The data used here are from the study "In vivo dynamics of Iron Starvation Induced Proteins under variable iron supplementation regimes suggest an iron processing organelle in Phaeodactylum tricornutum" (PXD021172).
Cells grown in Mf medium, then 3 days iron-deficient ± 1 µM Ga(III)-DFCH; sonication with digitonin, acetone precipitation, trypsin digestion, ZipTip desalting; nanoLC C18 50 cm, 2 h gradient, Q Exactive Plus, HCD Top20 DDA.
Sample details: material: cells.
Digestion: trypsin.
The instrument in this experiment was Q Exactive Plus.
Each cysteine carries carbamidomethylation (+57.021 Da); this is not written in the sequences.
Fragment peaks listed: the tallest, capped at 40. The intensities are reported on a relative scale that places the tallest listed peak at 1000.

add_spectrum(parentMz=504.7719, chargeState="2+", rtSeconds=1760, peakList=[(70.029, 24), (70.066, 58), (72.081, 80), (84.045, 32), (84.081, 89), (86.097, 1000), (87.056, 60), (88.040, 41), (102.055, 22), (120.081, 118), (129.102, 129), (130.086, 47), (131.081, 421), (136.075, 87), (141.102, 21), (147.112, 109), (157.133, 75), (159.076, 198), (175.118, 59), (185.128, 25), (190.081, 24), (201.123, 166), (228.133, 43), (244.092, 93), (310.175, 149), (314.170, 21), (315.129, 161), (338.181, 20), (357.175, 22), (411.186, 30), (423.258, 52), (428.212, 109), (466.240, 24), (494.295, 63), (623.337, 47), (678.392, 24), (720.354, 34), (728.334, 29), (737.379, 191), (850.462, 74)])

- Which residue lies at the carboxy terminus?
  It is lysine (K).

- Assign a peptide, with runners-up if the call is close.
  SAINEALYK [0.99]

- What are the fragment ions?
    86.10 imm(L/I)
  131.08 a2
  159.08 b2
  737.38 y6
  315.13 int. NEA
  310.18 y2
  129.10 y1-H2O
  147.11 y1
  428.21 int. AINE
  244.09 int. NE
  84.08 imm(K-NH3)
  136.08 imm(Y)
  157.13 int. AI-CO
  850.46 y7
  494.30 y4
  87.06 imm(N)
  423.26 y3
  623.34 y5
  130.09 y1-NH3
  228.13 int. IN
  720.35 y6-NH3
  84.05 imm(E-H2O)
  185.13 int. AI
  102.06 imm(E)
  357.18 int. INE
  314.17 int. EAL

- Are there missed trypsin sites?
  Zero.

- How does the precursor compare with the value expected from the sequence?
  Theory gives m/z 504.7717; the error is then +0.5 ppm.